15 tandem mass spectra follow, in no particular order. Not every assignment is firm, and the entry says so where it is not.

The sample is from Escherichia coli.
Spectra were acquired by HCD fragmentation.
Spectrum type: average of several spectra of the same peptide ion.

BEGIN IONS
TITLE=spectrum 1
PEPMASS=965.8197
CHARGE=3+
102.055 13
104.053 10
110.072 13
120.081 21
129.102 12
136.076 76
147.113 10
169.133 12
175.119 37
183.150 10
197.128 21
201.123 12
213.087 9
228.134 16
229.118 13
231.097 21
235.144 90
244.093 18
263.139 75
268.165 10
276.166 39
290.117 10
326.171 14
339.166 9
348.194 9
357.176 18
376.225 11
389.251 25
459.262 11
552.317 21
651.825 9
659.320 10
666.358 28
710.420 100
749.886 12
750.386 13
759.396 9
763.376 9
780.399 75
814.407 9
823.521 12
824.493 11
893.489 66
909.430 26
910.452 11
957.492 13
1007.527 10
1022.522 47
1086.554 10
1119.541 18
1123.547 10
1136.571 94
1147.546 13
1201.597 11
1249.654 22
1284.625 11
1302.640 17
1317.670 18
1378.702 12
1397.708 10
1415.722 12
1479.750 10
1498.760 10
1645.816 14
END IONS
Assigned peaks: y1 (175.119); y2 (276.166); y3 (389.251); y4 (552.317); y5 (666.358); y6 (780.399); y7 (893.489); y8 (1022.522); b2 (263.139); b3 (376.225); b9 (1086.554); b10 (1201.597); b11 (1302.640); b11 2+ (651.825); b12 (1415.722); b14 (1645.816); y6-NH3 (763.376); y9-H2O (1119.541); b4-H2O (459.262); b11-H2O (1284.625); b12-H2O (1397.708); b13-H2O (1498.760); b13-H2O 2+ (749.886); b14-H2O 2+ (814.407); a2 (235.144); internal TV (201.123); internal TE-H2O (213.087); internal LN (228.134); internal IN(deam) (229.118); internal TE (231.097); internal ELN-H2O (339.166); internal ELN (357.176); imm E (102.055); imm M (104.053); imm H (110.072); imm Y (136.076); b13-H2O 2+ iso1 (750.386)
Best candidate: YVITVMLHEDTLTEIN(deam)ELNNYLTR (prob. 99%)

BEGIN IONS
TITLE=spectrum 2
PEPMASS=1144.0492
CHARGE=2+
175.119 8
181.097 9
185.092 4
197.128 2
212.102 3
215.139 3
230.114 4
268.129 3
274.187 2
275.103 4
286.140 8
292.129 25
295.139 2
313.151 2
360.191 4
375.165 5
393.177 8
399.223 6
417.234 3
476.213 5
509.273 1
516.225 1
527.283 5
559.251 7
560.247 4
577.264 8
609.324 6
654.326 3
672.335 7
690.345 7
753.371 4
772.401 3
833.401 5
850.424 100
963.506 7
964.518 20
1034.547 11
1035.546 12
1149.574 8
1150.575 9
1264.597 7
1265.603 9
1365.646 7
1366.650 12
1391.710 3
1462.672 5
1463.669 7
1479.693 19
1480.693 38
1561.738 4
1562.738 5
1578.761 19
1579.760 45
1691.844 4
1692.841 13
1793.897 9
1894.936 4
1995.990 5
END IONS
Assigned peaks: y1 (175.119); y2 (274.187); y5 (609.324); y7 (753.371); y8 (850.424); y9 (963.506); y10 (1034.547); y11 (1149.574); y12 (1264.597); y13 (1365.646); y14 (1480.693); y15 (1579.760); y16 (1692.841); y17 (1793.897); y18 (1894.936); y19 (1995.990); b2 (292.129); b3 (393.177); y8-NH3 (833.401); y14-H2O (1462.672); y14-NH3 (1463.669); y15-H2O (1561.738); y15-NH3 (1562.738); b2-NH3 (275.103); b3-H2O (375.165); b4-H2O (476.213); b5-H2O (577.264); b6-H2O (690.345); internal TI-H2O (197.128); internal QT-H2O (212.102); internal TI (215.139); internal QT (230.114); internal TTTI (417.234); y10 iso1 (1035.546); y11 iso1 (1150.575); y12 iso1 (1265.603)
Best candidate: YQTTTIVN(deam)TDDAIPGSGMFVR (prob. 99%)

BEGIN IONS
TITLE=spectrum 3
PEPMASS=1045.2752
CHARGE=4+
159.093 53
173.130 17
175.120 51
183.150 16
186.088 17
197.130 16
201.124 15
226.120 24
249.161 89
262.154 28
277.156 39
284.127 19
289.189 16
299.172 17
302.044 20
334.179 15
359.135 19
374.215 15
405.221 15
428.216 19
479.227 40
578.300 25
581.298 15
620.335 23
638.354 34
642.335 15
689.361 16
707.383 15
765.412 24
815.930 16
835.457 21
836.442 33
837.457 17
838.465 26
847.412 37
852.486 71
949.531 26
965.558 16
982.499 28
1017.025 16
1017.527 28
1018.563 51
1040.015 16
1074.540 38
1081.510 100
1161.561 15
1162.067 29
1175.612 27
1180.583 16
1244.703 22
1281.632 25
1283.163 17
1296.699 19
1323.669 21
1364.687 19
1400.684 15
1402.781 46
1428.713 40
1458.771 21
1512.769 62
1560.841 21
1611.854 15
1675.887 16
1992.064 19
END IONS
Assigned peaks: y3 (289.189); y12 (1402.781); y14 2+ (815.930); y17 2+ (982.499); y18 2+ (1040.015); y20 2+ (1161.561); b2 (277.156); b7 (838.465); b12 (1458.771); y2-NH3 (201.124); b6-H2O (707.383); b8-NH3 (949.531); a2 (249.161); internal PYL (374.215); y20 2+ iso1 (1162.067)
Best candidate: YLSFLTLKPTMYIAN(deam)VNEDGFENNPYLDQVREIAAK (prob. 60%); YLSFLTLKPTMYIANVN(deam)EDGFENNPYLDQVREIAAK (prob. 30%)
Same sequence; the site is what is uncertain.

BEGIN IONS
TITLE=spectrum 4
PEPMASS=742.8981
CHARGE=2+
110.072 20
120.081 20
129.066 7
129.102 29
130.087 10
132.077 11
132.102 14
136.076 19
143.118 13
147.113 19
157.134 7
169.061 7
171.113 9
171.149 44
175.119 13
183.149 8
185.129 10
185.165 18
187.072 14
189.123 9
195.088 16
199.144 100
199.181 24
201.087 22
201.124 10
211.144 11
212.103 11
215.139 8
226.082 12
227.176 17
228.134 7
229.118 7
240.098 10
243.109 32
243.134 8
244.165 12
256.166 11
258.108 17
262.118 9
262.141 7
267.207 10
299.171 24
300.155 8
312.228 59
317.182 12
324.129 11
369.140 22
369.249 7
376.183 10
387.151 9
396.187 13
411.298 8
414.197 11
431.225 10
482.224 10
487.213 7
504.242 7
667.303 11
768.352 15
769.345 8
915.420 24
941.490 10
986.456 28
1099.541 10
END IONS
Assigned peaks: y1 (132.102); y2 (189.123); y3 (317.182); y4 (431.225); b2 (199.144); b3 (312.228); b4 (411.298); b10 (941.490); y2-H2O (171.113); y3-H2O (299.171); y3-NH3 (300.155); y4-NH3 (414.197); a2 (171.149); internal VIVG (369.249)
Best candidate: VVIVGC(cam)GAQGLNQGL (prob. 99%)

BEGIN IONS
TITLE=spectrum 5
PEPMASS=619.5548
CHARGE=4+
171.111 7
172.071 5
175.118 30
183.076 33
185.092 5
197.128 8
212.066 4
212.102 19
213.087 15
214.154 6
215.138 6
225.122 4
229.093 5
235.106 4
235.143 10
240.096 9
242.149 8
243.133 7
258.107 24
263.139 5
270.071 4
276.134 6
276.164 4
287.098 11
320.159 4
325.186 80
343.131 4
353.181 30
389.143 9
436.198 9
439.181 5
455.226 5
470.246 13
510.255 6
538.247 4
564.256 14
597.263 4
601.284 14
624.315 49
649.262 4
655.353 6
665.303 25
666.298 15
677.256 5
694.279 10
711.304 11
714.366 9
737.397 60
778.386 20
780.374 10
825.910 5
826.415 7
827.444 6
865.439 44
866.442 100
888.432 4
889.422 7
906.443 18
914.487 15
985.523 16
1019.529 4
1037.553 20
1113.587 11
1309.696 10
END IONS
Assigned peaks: y1 (175.118); y4 (470.246); y5 (601.284); y6 (714.366); y7 (827.444); y8 (914.487); y9 (985.523); y10 (1113.587); y12 (1309.696); y12 2+ (655.353); y15 2+ (825.910); b2 (263.139); b3 (320.159); b5 (597.263); b6-H2O (694.279); a2 (235.143); y15 2+ iso1 (826.415)
Best candidate: VYGYNN(deam)IPDEPVQASLIMGTHR (prob. 75%); VYGYN(deam)NIPDEPVQASLIMGTHR (prob. 25%)
Same sequence; the site is what is uncertain.

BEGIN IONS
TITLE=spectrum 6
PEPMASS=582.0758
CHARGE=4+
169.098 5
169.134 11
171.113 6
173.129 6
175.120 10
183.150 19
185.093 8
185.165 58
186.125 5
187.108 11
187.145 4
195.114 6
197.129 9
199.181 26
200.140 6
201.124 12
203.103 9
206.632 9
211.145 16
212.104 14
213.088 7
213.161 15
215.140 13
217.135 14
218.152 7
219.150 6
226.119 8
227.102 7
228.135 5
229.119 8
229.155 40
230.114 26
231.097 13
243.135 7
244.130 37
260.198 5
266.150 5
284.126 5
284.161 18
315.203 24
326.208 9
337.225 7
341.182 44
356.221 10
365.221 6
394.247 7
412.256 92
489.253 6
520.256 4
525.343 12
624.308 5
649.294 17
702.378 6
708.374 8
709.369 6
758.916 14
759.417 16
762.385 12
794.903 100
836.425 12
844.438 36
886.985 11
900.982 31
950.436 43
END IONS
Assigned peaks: y2 (218.152); y3 (315.203); y4 (412.256); y4 2+ (206.632); y5 (525.343); b4 (520.256); b5 (649.294); b6 (762.385); b10 2+ (624.308); b13 2+ (794.903); b14 2+ (844.438); b15 2+ (900.982); y2-H2O (200.140); y2-NH3 (201.124); y4-H2O (394.247); internal PPA (266.150)
Best candidate: YRAEELAEERILDVLIPPAK (prob. 99%)

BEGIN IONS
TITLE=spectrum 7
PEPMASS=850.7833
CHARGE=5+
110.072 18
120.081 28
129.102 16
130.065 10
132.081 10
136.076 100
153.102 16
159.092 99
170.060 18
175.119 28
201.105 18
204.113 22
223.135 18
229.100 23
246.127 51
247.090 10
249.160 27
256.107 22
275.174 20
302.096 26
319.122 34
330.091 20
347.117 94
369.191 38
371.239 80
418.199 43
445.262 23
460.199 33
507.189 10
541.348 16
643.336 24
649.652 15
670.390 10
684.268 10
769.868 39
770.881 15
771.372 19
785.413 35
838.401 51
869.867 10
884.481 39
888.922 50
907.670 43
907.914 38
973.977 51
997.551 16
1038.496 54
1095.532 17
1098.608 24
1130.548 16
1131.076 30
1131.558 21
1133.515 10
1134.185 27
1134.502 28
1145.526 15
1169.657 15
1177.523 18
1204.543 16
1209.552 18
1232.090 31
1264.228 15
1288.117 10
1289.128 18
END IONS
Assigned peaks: y1 (175.119); y3 (445.262); y3 2+ (223.135); y18 2+ (1095.532); y21 2+ (1232.090); y29 3+ (1177.523); y31 3+ (1264.228); b2 (347.117); b3 (460.199); a2 (319.122); internal PMYD (507.189); imm H (110.072); imm F (120.081); imm Y (136.076); imm W (159.092)
Best candidate: WC(cam)IYPMYDFTHC(cam)ISDALEGITHSLC(cam)TLEFQ(deam)DNRR (prob. 45%); WC(cam)IYPMYDFTHC(cam)ISDALEGITHSLC(cam)TLEFQDN(deam)RR (prob. 15%)
Same sequence; the site is what is uncertain.

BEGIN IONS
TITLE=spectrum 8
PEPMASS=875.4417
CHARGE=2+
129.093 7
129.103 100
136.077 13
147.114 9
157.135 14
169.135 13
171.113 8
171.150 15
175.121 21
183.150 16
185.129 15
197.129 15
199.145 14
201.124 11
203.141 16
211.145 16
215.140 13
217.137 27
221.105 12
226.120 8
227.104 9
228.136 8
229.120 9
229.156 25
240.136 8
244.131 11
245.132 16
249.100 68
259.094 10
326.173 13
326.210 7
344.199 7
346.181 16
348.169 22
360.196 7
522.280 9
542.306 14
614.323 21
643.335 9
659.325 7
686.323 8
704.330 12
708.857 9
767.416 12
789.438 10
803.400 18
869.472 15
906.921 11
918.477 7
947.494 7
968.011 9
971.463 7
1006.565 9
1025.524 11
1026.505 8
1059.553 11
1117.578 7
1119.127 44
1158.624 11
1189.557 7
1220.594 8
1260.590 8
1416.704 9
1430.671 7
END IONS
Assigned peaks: y2 (203.141); y8 (947.494); b2 (199.145); b3 (346.181); b7 (704.330); b8 (803.400); b10 (1059.553); b11 (1158.624); b13 (1416.704); b13 2+ (708.857); y2-H2O (185.129); y12-H2O 2+ (643.335); b7-H2O (686.323); a2 (171.150)
Best candidate: VVM(ox)TADAVKQVEEMLA (prob. 99%)

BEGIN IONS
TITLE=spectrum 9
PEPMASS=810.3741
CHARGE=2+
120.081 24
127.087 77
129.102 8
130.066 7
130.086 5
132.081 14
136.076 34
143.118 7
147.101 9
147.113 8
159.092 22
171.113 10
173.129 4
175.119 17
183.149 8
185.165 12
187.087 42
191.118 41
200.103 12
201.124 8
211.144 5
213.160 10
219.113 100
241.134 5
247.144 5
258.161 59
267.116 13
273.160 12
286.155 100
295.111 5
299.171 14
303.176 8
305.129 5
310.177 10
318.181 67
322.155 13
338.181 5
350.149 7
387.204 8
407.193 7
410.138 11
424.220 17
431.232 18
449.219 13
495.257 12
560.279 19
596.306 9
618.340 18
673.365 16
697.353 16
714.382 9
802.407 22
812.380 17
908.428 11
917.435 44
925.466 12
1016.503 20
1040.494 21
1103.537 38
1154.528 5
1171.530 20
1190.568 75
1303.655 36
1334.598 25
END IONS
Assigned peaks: y1 (147.113); y2 (310.177); y3 (424.220); y4 (495.257); y5 (596.306); y6 (697.353); y7 (812.380); y8 (925.466); y9 (1040.494); y10 (1171.530); y11 (1334.598); b2 (286.155); b3 (449.219); y1-H2O (129.102); y1-NH3 (130.086); y3-NH3 (407.193); a2 (258.161); internal YMD (410.138); imm Y (136.076); imm W (159.092)
Best candidate: VWYMDIDTTANYK (prob. 99%)

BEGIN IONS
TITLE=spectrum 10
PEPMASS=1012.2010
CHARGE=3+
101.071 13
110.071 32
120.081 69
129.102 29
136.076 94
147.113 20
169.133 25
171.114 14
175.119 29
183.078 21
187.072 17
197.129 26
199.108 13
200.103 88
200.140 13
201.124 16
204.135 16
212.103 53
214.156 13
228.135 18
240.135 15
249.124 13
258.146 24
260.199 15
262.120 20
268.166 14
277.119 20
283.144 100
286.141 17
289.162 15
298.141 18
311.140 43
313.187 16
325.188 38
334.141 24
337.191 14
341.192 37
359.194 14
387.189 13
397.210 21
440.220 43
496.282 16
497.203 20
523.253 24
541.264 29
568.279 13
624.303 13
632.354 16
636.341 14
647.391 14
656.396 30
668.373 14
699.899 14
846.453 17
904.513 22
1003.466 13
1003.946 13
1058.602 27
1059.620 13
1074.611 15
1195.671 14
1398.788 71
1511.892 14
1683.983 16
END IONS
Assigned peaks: y1 (147.113); y2 (204.135); y3 (341.192); y6 (668.373); y8 (904.513); y10 (1074.611); y13 (1398.788); y13 2+ (699.899); y14 (1511.892); b2 (311.140); b4 (497.203); y1-H2O (129.102); a2 (283.144); internal GVT-H2O (240.135); internal GVT (258.146); internal EGV (286.141); internal PVQ (325.188); internal FEG (334.141); internal EGVT (387.189); internal PVQGLH (632.354); imm Q (101.071); imm H (110.071); imm F (120.081); imm Y (136.076)
Best candidate: YFEGVTPN(deam)LDTITALPVQGLHVDLVHGK (prob. 90%)

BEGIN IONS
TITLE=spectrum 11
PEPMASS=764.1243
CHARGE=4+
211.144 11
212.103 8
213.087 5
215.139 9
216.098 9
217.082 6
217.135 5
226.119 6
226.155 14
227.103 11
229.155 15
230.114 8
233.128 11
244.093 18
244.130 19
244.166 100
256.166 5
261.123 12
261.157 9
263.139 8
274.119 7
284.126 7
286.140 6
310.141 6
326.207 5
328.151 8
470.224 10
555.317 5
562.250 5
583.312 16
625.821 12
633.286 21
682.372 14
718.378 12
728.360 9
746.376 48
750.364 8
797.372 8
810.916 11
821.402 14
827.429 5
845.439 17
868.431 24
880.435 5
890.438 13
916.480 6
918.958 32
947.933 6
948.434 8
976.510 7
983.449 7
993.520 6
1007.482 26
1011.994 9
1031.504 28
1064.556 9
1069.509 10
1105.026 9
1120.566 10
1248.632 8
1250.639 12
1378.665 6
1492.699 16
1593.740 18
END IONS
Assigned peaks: y2 (244.166); y8 (880.435); y9 (993.520); y10 (1064.556); y11 (1250.639); y11 2+ (625.821); y12 2+ (682.372); y14 2+ (810.916); y15 2+ (868.431); y16 2+ (918.958); y17 2+ (1011.994); y18 2+ (1069.509); y19 2+ (1105.026); b2 (261.123); b5 (562.250); b6 (633.286); b7 (746.376); b8 (845.439); b9 (916.480); b10 (1031.504); y2-H2O (226.155); b7-H2O (728.360); b8-H2O (827.429); a2 (233.128); a7 (718.378); internal DP (213.087); internal TD (217.082); internal TAA-H2O (226.119); internal PE (227.103); internal TAA (244.130); internal AAL (256.166); internal VAD (286.140); internal PET-H2O (310.141); internal PET (328.151); internal PETAA (470.224); internal PETAAL (583.312)
Best candidate: YPETAALVADWTDEQIWALNRGGHDPK (prob. 98%)

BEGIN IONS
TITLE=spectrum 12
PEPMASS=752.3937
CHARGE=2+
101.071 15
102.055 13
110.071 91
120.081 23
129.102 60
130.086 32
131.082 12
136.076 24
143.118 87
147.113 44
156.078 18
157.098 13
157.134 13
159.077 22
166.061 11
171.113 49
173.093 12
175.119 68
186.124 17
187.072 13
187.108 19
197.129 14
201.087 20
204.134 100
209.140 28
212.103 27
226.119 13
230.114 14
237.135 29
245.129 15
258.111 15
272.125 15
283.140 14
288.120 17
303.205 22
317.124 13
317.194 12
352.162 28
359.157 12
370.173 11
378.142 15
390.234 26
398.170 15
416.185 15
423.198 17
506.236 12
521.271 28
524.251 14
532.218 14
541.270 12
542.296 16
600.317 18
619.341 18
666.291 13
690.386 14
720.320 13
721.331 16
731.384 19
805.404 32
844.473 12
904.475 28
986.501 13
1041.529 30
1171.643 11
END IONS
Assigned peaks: y1 (147.113); y2 (204.134); y3 (303.205); y4 (390.234); y6 (619.341); y7 (690.386); y8 (805.404); y9 (904.475); y10 (1041.529); y10 2+ (521.271); b2 (187.108); b5 (600.317); b9 (986.501); y1-H2O (129.102); y1-NH3 (130.086); y2-H2O (186.124); internal DAT (288.120); internal HVD (352.162); internal DATQ (416.185); internal HVDA (423.198); imm Q (101.071); imm H (110.071); imm Y (136.076)
Best candidate: G(ox)IIYHVDATQSVGK (prob. 99%)

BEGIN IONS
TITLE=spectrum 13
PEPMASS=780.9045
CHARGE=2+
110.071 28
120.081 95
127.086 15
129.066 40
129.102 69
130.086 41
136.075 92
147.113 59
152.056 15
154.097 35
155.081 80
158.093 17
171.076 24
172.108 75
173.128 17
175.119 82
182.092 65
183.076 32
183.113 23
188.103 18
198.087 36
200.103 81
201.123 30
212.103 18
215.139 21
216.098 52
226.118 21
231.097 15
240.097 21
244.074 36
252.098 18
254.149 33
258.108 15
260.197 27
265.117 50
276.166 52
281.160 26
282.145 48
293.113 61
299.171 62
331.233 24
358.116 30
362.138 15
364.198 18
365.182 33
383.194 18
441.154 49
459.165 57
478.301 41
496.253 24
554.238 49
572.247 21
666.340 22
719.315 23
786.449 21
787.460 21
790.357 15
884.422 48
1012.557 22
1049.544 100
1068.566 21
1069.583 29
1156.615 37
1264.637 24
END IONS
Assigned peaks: y1 (175.119); y7 (786.449); y10 (1068.566); b2 (293.113); y1-NH3 (158.093); a2 (265.117); imm Y (136.075); y7 iso1 (787.460)
Best candidate: YELSGPQGIEQAIR (prob. 90%)

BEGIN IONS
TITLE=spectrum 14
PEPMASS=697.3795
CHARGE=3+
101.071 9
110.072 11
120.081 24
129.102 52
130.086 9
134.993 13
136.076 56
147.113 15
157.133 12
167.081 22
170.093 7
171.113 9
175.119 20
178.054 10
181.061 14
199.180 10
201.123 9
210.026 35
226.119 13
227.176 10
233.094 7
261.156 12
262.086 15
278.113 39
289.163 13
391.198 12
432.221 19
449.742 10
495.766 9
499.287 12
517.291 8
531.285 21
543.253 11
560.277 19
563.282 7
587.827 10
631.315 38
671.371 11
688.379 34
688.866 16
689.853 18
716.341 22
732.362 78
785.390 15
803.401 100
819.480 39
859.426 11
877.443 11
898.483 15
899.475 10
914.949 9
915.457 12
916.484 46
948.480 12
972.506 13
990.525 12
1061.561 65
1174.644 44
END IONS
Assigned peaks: y1 (147.113); y2 (261.156); y4 (432.221); y5 (560.277); y6 (631.315); y7 (732.362); y8 (803.401); y9 (916.484); b2 (278.113); b3 (391.198); b5 (563.282); b8 (877.443); b9 (990.525); b9 2+ (495.766); b10 (1061.561); b10 2+ (531.285); b11 (1174.644); b11 2+ (587.827); b19 2+ (972.506); y1-H2O (129.102); y1-NH3 (130.086); y5-NH3 (543.253); y8-H2O (785.390); y9-H2O 2+ (449.742); b8-H2O (859.426); b13-NH3 2+ (671.371); internal II-CO (199.180); internal II (227.176); imm Q (101.071); imm Y (136.076)
Best candidate: YNIATKADIAIIATAQNGNK (prob. 99%)

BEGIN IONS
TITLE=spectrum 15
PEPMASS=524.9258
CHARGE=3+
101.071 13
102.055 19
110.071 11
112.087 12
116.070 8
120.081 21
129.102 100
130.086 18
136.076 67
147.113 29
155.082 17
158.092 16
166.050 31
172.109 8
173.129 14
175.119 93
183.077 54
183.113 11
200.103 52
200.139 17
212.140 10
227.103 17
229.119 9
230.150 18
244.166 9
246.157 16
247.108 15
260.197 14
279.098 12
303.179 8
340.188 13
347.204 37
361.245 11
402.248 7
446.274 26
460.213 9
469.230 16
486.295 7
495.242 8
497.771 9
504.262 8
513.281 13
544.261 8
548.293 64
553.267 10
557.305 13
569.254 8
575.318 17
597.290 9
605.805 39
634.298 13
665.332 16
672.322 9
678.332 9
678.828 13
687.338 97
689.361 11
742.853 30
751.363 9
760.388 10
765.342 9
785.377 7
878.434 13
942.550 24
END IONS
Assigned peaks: y1 (175.119); y2 (246.157); y3 (347.204); y4 (446.274); y5 (575.318); y6 (689.361); y7 (760.388); y11 2+ (605.805); y12 2+ (687.338); y13 2+ (751.363); b2 (200.103); y1-NH3 (158.092); y5-H2O (557.305); y6-NH3 (672.322); y11-NH3 2+ (597.290); y12-H2O 2+ (678.332); y12-NH3 2+ (678.828); y13-NH3 2+ (742.853); b2-NH3 (183.077); a2 (172.109); internal EV (229.119); imm Q (101.071); imm E (102.055); imm R-NH3 (112.087); imm Y (136.076)
Best candidate: AQYDTVLANEVTAR with a sodium ion in place of a proton (+21.982 Da) (unlocalised) (prob. 99%)